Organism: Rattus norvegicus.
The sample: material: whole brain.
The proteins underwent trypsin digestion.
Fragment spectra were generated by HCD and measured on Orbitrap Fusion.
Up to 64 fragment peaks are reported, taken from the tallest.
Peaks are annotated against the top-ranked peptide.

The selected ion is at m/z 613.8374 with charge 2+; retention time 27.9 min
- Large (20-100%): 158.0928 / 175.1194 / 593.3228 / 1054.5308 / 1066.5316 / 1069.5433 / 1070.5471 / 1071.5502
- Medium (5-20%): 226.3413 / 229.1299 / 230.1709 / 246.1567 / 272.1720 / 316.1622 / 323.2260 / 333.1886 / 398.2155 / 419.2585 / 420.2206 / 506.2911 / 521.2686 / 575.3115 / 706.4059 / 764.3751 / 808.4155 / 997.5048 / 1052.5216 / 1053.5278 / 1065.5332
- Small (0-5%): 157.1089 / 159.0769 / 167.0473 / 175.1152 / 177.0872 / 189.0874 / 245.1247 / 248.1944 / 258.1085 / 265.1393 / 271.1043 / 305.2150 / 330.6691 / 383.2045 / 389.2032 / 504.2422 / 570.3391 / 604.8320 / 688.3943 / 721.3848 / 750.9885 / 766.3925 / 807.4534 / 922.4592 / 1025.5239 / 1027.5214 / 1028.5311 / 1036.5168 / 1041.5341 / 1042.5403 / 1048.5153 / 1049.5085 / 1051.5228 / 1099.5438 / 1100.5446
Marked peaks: 175.1194 (y1), 246.1567 (y2), 333.1886 (y3), 420.2206 (y4), 521.2686 (y5), 721.3848 (y7), 808.4155 (y8), 419.2585 (b1), 506.2911 (b2), 593.3228 (b3), 706.4059 (b4), 807.4534 (b5), 157.1089 (y1-18), 158.0928 (y1-17), 229.1299 (y2-17), 316.1622 (y3-17), 504.2422 (y5-17), 575.3115 (b3-18), 688.3943 (b4-18), 604.8320 (p-18(2+)), 389.2032 (int SSIT), 305.2150 (cleaved tag)
Proposed peptides:
1. (+304.21)-NSSITSSAR (0.99)
Elemental formula: C43[13C]7H88N14[15N]2O19
Calculated monoisotopic mass: 1225.6587 Da
Error: +1.2 ppm
Matched intensity: 39%
Observed mass: 1225.660 Da
Stretches of unproven order: none